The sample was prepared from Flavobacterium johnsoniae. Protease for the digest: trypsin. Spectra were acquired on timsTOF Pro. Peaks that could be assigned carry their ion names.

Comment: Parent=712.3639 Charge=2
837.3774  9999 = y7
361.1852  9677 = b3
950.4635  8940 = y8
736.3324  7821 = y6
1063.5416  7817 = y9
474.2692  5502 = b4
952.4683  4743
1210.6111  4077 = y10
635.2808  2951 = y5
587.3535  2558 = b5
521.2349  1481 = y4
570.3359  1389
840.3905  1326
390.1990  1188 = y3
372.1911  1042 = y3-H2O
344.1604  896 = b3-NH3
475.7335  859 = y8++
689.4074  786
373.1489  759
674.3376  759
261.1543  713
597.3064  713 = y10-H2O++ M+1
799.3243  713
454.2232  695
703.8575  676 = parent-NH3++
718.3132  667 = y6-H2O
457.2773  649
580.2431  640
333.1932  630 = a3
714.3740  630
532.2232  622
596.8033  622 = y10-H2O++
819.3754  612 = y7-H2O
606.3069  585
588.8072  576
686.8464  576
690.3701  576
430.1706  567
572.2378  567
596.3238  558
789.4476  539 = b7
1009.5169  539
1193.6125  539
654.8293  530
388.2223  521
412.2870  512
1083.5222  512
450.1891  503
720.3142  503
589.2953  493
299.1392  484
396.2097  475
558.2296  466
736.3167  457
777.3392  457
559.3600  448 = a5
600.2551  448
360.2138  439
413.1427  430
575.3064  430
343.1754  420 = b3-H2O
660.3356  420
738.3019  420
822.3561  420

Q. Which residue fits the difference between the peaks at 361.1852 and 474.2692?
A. gap=113.0840; residue=leucine or isoleucine (L/I); residue mass=113.0841

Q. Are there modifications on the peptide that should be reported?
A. No modifications to list.

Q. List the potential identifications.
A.
#1 NVFLLTTNMQDK [almost certain]

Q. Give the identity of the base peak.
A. The ion observed at m/z 837.3774 is y7. It represents the last 7 residues (TTNMQDK), charge 1+.

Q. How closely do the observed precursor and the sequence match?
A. The theoretical value, m/z 712.3661, yields a relative error of -3.1 ppm.

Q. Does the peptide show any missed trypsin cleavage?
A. No site was missed.

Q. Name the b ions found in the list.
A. b3, b4, b5 and b7.